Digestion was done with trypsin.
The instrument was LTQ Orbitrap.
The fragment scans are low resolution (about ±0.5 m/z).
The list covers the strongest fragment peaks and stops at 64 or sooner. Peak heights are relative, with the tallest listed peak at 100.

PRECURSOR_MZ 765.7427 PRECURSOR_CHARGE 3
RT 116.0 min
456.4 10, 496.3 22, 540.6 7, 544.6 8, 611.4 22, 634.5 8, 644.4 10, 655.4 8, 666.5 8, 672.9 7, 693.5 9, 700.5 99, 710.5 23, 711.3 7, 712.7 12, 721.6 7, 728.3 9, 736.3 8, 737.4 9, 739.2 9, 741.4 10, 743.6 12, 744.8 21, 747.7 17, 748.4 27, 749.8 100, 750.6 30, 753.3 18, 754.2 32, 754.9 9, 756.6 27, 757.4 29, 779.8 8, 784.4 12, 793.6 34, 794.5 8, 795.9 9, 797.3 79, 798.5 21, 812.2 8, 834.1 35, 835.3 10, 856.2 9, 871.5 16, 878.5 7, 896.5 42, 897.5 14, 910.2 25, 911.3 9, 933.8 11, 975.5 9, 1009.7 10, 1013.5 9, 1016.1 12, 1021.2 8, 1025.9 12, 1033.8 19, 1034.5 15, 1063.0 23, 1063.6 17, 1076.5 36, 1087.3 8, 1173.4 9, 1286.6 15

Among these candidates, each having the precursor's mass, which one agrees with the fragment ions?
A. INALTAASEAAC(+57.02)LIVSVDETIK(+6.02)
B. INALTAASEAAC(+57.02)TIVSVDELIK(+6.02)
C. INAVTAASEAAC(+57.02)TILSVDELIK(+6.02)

A

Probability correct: 99%
Assignments:
496.3: y4
611.4: y5
710.5: y6
797.3: y7
896.5: y8
1009.7: y9
1034.5: y20^2+
655.4: b7
871.5: b9
1013.5: b11
1286.6: b13
700.5: b14^2+
749.8: b15^2+
793.6: b16^2+
878.5: y8-H2O
784.4: b16-H2O^2+
834.1: b17-H2O^2+
897.5: y8 iso1